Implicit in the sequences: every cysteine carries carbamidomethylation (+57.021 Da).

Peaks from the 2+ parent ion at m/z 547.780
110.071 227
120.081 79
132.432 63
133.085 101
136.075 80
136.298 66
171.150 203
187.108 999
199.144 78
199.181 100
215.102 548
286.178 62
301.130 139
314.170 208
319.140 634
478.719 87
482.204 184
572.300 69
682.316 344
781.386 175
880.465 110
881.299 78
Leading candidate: DVVVSLYHY [confident, 99%]
PTMs: none | Matched intensity: 84% | Cleavages seen: 5 of 8 | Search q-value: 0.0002 | Source protein: Sulfotransferase 2B1 (SULT2B1, O00204) | Residues: 151-159 | Organism: Homo sapiens | Specificity: one end was not made by the enzyme | Stretches of unproven order: D1-V2, S5-L6, H8-Y9
Ion assignments: a2 = 187.108 | y2 = 319.140 | b2 = 215.102 | y5 = 682.316 | imm(H) = 110.071 | b3 = 314.170 | internal-VV-CO = 171.150 | y3 = 482.204 | y6 = 781.386 | y2-H2O = 301.130 | imm(Y) = 136.075 | internal-VV = 199.144 | a3 = 286.178

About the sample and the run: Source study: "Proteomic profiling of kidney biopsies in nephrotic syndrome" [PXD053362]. Organism(s): Homo sapiens. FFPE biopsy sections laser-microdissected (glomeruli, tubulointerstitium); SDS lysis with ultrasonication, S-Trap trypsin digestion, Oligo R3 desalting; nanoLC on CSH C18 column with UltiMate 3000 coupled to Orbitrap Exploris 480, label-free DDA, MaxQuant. Recorded for this sample: material: laser-microdissected kidney biopsy tissue (FFPE); clinical group: idiopathic nephrotic syndrome. Protease used: trypsin. Which instrument and fragmentation? Orbitrap Exploris 480 and HCD.